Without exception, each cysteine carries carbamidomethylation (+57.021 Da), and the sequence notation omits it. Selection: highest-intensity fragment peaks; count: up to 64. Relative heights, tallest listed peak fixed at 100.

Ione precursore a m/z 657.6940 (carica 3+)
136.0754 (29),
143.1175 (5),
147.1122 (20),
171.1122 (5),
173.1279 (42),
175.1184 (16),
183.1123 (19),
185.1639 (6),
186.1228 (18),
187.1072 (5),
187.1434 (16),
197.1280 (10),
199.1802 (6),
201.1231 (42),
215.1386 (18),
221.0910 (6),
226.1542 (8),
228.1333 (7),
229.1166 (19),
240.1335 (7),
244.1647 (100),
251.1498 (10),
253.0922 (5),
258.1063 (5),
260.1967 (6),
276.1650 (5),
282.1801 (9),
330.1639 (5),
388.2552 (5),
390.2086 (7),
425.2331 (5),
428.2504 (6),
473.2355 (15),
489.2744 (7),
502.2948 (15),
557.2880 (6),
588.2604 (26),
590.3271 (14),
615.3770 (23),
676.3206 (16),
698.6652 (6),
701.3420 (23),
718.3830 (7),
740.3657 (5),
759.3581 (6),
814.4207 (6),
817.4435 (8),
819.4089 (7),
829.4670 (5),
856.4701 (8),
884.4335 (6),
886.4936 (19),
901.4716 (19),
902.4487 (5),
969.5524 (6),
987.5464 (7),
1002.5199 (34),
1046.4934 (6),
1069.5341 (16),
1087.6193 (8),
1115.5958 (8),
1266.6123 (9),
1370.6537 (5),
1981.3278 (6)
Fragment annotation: y1 +K = 147.1122; y2 +P = 244.1647; y4 +ND = 473.2355; y5 +D = 588.2604; y6 +L = 701.3420; y7 +L = 814.4207; y8 +S = 901.4716; y9 +T = 1002.5199; y10 +I = 1115.5958; b2 +VT = 201.1231; b8 = 856.4701; b9 +I = 969.5524; y2-18 = 226.1542; y8-17 = 884.4335; b2-18 = 183.1123; b3-18 = 282.1801; a2 = 173.1279; LG-28 internal = 143.1175; LG internal = 171.1122; GK internal = 186.1228; IT-28 internal = 187.1434; IT-18 internal = 197.1280; IT internal = 215.1386; VE internal = 229.1166; TVE internal = 330.1639; ELGK internal = 428.2504
Match: VTVELGKEITSLLDNDPK (0.99)
Calculated monoisotopic mass: 1970.0572 Da | Precursor error: +1.5 ppm | Intensity explained: 59% | Bond coverage: 10 of 17 | Protein match: PARP9 (MEDL_4745, A0A8S3PZ66) | Position in protein: 85-102 | Order taken from the database: V1-T2, V3-E8, N15-D16

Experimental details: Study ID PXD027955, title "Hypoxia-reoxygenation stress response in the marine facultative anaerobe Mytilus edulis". Source species: Mytilus edulis. Conditions of this sample: material: digestive gland mitochondria; extract: phosphoprotein enrichment; treatment: hypoxia-reoxygenation (10 min anoxia, 15 min reoxygenation). The proteins were cleaved with trypsin. Spectra from Q Exactive.